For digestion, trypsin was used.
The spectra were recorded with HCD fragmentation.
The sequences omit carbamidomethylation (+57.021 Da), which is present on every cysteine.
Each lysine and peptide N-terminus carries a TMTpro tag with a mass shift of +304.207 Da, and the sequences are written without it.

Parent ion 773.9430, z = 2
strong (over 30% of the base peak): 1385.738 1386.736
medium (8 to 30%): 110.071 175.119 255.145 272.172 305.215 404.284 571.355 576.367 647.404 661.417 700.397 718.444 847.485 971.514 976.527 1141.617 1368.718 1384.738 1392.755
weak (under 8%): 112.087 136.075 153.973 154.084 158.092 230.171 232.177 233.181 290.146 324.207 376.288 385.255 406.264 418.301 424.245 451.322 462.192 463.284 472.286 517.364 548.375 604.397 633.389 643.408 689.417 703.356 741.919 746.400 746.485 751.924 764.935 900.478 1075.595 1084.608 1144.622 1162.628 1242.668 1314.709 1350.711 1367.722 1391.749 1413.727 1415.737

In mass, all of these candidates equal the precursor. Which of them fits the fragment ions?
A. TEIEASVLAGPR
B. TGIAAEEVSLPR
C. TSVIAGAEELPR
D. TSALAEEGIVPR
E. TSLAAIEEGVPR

B, TGIAAEEVSLPR.

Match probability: 99%
Fragment matches:
175.119,y1
272.172,y2
385.255,y3
472.286,y4
571.355,y5
700.397,y6
900.478,y8
971.514,y9
1084.608,y10
1141.617,y11
406.264,b1
463.284,b2
576.367,b3
647.404,b4
718.444,b5
847.485,b6
976.527,b7
1075.595,b8
1162.628,b9
158.092,y1-NH3
255.145,y2-NH3
1144.622,b9-H2O
548.375,a3
764.935,precursor-H2O^2+
112.087,imm R-NH3
305.215,cleaved tag